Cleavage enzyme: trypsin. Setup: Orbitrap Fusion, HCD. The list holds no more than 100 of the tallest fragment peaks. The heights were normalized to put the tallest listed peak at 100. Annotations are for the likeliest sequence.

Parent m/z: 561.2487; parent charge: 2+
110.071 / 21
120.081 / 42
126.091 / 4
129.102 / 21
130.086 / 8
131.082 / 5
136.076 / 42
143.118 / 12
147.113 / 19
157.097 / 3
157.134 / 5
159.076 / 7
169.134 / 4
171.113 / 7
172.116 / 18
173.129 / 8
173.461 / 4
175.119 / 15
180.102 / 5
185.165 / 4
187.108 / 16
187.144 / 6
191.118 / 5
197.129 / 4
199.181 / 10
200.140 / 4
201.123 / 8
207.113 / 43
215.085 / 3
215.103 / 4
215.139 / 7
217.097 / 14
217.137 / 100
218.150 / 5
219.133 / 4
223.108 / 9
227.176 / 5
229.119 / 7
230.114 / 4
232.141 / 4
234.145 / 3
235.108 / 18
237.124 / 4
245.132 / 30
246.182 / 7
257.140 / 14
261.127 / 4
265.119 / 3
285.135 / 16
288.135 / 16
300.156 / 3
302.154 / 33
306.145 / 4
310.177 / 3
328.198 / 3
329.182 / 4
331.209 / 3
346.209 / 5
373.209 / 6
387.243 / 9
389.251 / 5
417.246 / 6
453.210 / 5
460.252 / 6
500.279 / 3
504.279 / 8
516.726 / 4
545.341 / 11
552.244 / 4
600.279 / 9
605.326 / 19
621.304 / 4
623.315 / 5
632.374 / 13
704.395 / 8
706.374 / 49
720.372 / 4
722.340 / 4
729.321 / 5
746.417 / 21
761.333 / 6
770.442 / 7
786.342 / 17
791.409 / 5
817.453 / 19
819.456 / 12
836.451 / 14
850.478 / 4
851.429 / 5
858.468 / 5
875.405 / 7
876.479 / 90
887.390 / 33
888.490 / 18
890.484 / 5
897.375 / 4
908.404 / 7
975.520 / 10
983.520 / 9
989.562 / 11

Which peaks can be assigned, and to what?
y1 +R	175.119
y3 +YD	453.210
y4 +F	600.279
y5 +E	729.321
y6 +G	786.342
y7 +T	887.390
b2 +AY	235.108
y8-H2O²⁺	516.726
b2-H2O	217.097
a2	207.113
precursor-H2O²⁺	552.244
imm(F)	120.081
imm(Y)	136.076

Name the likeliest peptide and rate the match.
AYTGEFYDR
Probability correct: 0.99

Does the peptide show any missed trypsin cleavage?
No.